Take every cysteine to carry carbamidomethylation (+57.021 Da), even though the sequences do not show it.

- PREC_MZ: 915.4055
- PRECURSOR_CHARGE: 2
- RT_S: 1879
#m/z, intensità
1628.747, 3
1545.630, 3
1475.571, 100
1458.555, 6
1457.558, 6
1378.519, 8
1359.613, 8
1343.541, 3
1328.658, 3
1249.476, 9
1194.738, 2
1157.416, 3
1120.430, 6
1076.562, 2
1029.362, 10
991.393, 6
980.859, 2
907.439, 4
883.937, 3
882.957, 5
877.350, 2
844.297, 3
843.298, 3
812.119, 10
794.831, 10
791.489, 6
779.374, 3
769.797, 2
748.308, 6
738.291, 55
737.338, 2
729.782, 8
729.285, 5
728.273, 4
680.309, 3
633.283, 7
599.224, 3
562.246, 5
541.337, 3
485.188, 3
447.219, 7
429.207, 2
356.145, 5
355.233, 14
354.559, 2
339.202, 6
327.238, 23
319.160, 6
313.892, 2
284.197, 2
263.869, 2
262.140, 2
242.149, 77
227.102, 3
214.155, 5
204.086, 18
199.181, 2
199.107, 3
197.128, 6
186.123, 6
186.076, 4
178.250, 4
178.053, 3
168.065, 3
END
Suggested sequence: AGLLPEEENEDADQGKD (confident, 99%)
PTMs: none
Formula: C74H116N20O34
Precursor mass error: +0.1 ppm
Measured neutral mass: 1828.796 Da
Termini: one end was not made by the enzyme
Fragment ions:
ion	m/z
y13	1475.571
b3	242.149
y13(2+)	738.291
a4	327.238
b4	355.233
y14(2+)	794.831
y11	1249.476
y13-17(2+)	729.782
y12	1378.519
y6	633.283
y4	447.219
y3	319.160
y13-17	1458.555
internal-GK	186.123
y13-18	1457.558
y7	748.308
y9	991.393
y10	1120.430
y13-18(2+)	729.285
a3	214.155
y5	562.246
internal-PEE	356.145
internal-PEEENE	728.273
internal-PE	227.102
internal-PE-28	199.107
internal-PEEE	485.188
y8	877.350
y2	262.140
y4-18	429.207
internal-GLL	284.197

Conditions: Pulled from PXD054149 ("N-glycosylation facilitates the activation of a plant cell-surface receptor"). Sample source (organism): Arabidopsis thaliana. For digestion, trypsin was used. Fragmentation: HCD; instrument: Orbitrap Fusion Lumos.